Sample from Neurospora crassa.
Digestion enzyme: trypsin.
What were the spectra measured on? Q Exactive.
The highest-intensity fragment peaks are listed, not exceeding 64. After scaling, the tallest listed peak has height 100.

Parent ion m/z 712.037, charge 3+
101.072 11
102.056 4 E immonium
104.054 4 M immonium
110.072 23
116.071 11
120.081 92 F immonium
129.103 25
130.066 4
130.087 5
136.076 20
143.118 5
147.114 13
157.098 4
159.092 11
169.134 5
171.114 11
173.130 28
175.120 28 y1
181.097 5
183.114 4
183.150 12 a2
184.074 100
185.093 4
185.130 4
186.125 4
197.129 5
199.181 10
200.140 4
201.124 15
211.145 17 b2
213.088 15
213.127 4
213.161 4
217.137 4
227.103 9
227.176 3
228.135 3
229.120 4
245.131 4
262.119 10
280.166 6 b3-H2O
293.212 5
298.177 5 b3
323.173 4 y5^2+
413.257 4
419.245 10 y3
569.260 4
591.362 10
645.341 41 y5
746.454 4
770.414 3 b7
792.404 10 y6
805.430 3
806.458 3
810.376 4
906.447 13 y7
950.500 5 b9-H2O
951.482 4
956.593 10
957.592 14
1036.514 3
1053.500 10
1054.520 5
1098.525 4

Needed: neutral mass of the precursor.
The neutral mass is 2133.089 Da, from (m/z − 1.00728) × 3.

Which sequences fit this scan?
LPSLPDFPTIFNFPEMLR (confidence 99%)

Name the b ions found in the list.
b2, b3 and b7.